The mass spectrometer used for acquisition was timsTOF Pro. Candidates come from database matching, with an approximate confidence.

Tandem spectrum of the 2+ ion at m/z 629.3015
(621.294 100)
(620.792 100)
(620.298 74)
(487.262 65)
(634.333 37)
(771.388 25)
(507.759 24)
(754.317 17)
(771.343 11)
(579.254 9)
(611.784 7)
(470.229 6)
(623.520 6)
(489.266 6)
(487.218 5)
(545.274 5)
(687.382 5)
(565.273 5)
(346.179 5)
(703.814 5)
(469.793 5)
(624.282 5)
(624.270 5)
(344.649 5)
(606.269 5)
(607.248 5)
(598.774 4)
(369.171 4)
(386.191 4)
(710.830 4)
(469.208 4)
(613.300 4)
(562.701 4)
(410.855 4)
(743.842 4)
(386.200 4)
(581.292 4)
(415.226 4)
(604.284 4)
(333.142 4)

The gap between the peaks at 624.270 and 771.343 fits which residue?
Subtraction gives 147.073, which matches the residue mass of phenylalanine (F) (147.068).

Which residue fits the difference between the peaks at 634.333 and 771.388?
Observed difference: 137.055. Matching residue: histidine (H). Residue mass: 137.059.

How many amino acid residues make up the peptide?
Residues: 10.

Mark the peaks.
- y(4), 487.262
- y(5) +F, 634.333
- y(6) +H, 771.388
- y(6)²⁺, 386.200
- y(8)²⁺ +KD, 507.759
- y(9)²⁺ +D, 565.273
- b(4), 487.218
- b(5) +H, 624.270
- b(6) +F, 771.343
- y(4)-NH3, 470.229
- b(4)-H2O, 469.208
- b(5)-H2O, 606.269
- b(5)-NH3, 607.248
- b(6)-NH3, 754.317
- prec-H2O²⁺, 620.298
- prec-NH3²⁺, 620.792
- prec-NH3²⁺ isotope, 621.294

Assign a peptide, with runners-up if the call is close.
QDKDHFPTNR
Assignment confidence: very strong, 99%

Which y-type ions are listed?
y4, y5, y6, y8 and y9.

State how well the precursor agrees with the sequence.
The theoretical m/z is 629.3022, which gives an error of -1.1 ppm.